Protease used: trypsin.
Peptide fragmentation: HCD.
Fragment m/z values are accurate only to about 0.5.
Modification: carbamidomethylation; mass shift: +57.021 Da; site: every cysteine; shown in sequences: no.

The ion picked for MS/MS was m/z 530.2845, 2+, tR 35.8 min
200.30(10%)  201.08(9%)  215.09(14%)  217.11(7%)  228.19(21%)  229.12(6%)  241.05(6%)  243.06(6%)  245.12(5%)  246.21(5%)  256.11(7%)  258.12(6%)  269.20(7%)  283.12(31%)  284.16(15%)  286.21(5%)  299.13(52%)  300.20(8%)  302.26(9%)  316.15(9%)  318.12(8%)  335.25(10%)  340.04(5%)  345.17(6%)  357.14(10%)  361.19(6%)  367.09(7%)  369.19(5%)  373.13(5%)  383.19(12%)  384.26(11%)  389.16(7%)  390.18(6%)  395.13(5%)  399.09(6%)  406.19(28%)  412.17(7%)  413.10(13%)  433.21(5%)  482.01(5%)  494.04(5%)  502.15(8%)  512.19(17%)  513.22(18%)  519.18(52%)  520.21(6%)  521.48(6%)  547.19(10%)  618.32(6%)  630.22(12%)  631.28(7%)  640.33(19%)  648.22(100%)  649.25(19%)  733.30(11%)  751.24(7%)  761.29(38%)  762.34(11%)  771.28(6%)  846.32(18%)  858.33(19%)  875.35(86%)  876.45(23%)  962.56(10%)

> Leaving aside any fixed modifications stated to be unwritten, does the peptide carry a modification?
No, none.

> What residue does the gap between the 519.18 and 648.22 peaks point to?
The observed gap, 129.04, agrees with the residue mass of glutamate (E), 129.04.

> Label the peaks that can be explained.
y3 +ACR = 406.19; y4 +L = 519.18; y5 +E = 648.22; y6 +I = 761.29; y7 +N = 875.35; b3 +AIN = 299.13; b4 +I = 412.17; y2-NH3 = 318.12; y3-NH3 = 389.16; y4-NH3 = 502.15; y5-H2O = 630.22; y7-NH3 = 858.33; b4-NH3 = 395.13; a5 = 513.22; y4 isotope = 520.21; y5 isotope = 649.25; y6 isotope = 762.34; y7 isotope = 876.45

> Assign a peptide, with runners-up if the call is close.
AINIELACR (almost certain, 99%)

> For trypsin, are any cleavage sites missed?
Missed cleavages: none.

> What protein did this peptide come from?
Polyketide synthase PksN (pksN, O31782), residues 587 to 595.

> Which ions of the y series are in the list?
y3, y4, y5, y6 and y7.